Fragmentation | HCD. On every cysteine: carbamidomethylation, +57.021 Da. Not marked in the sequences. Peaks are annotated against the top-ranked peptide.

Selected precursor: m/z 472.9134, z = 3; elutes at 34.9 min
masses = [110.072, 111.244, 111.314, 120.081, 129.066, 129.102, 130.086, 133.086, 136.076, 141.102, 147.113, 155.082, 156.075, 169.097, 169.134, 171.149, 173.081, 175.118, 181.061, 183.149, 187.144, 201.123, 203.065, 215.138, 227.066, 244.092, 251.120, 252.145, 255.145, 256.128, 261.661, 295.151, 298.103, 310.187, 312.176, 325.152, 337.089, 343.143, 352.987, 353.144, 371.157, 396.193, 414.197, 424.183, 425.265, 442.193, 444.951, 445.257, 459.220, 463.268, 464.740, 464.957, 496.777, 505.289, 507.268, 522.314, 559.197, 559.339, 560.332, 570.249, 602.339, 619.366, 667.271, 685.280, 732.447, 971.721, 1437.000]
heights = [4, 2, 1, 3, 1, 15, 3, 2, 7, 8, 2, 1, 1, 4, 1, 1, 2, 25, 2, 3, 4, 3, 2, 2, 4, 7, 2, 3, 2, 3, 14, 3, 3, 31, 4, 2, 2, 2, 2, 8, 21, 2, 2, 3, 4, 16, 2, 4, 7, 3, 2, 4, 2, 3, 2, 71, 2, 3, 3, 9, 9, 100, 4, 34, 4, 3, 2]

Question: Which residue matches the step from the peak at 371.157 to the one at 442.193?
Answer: Gap of 71.036 observed, consistent with residue mass 71.037 for alanine (A).

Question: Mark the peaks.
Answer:
110.072: H immonium
141.102: a2
169.097: b2
175.118: y1
203.065: int(SD)
244.092: int(QD)
256.128: b3
261.661: y4++
295.151: y2-NH3
310.187: y5++
312.176: y2
353.144: b4-H2O
371.157: b4
414.197: a5
424.183: b5-H2O
425.265: y3
442.193: b5
445.257: int(PPLH)
505.289: y4-NH3
522.314: y4
570.249: b6
602.339: y5-NH3
619.366: y5
667.271: b7-H2O
685.280: b7
732.447: y6

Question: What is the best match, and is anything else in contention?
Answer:
1. PASDAQDLPPLHR [almost certain, 99%]

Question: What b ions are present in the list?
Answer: b2, b3, b4, b5, b6 and b7.

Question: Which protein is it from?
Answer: Lon protease homolog 2, peroxisomal (LONP2, Q86WA8), residues 66 to 78.